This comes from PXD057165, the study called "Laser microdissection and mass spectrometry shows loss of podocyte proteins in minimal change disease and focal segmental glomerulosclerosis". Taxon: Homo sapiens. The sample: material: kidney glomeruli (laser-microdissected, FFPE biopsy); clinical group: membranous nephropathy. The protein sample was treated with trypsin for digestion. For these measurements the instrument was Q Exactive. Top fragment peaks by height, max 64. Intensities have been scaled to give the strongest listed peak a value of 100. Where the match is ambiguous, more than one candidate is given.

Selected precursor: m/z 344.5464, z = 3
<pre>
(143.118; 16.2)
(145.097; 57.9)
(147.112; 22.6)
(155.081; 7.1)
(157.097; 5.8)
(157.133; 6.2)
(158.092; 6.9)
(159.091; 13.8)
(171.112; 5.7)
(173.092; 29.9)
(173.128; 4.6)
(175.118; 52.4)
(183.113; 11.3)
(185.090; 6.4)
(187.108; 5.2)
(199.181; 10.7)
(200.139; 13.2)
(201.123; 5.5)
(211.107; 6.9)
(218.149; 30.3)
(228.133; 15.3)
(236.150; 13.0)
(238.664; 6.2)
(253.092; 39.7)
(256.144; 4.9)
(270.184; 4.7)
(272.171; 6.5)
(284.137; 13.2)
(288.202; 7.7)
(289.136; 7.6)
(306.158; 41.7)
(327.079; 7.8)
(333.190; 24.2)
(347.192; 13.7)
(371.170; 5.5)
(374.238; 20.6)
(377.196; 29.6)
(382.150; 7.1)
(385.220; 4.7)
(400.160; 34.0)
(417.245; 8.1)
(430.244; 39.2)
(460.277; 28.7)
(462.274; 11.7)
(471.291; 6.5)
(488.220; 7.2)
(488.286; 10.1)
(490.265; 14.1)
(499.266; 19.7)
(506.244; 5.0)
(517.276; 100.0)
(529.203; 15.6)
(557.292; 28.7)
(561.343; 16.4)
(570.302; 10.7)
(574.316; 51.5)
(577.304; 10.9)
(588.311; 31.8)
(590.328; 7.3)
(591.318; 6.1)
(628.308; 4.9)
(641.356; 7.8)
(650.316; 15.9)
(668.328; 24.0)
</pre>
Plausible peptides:
1. VK[Methyl]VYGPGVAK, 0.35
Observed mass: 1030.617 Da
What each peak is: 147.112 is y1+ | 200.139 is y2-H2O+ | 201.123 is y2-NH3+ | 218.149 is y2+ | 236.150 is y5++ | 256.144 is y6-NH3++ | 272.171 is b5-H2O++ | 374.238 is y4+ | 471.291 is y5+ | 561.343 is b5+